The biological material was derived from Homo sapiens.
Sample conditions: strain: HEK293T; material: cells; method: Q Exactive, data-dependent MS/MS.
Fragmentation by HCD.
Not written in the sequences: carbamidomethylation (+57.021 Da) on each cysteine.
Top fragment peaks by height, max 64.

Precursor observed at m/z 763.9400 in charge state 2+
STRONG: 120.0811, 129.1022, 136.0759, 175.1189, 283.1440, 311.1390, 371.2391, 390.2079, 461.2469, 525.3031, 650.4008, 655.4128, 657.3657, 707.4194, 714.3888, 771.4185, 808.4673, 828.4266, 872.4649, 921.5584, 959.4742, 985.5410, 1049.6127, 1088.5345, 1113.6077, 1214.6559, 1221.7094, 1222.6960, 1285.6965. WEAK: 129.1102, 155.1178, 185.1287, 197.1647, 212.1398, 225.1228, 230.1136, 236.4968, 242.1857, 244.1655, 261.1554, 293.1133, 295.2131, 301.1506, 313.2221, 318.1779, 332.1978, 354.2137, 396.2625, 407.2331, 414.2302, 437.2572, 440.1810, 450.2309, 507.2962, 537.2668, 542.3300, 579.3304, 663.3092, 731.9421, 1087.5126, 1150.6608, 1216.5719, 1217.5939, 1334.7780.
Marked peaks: 175.1189 = y1, 242.1857 = b2, 295.2131 = b3-H2O, 301.1506 = internal ATQ, 313.2221 = b3, 354.2137 = y3-NH3, 371.2391 = y3, 396.2625 = b4-H2O, 525.3031 = b5-NH3, 542.3300 = b5, 650.4008 = y6-CH4SO, 655.4128 = b6, 707.4194 = y7-CH4SO, 714.3888 = y6, 731.9421 = parent-CH4SO 2+, 771.4185 = y7, 808.4673 = y8-CH4SO, 872.4649 = y8, 985.5410 = y9, 1049.6127 = y10-CH4SO, 1113.6077 = y10, 1150.6608 = y11-CH4SO, 1214.6559 = y11, 1285.6965 = y12, 1334.7780 = y13-CH4SO
Candidates: {"KLATQLTGPVM[+15.9949]PVR": "99%"}
PTMs: oxidation on M11
Monoisotopic mass: 1525.8650 Da
Precursor mass error: +0.3 ppm
Backbone bonds with an ion: 9 of 13
Taxon: Homo sapiens
Observed mass: 1525.865 Da
Order not fixed by the main ion series: K1-L2, P9-M11, P12-V13
Likely also present: FYEQMNGPVAGASR, 2+, precursor 763.86. Ions: 311.1390 = b2, 390.2079 = y4, 440.1810 = b3, 461.2469 = y5, 657.3657 = y7, 828.4266 = y9, 959.4742 = y10, 1216.5719 = y12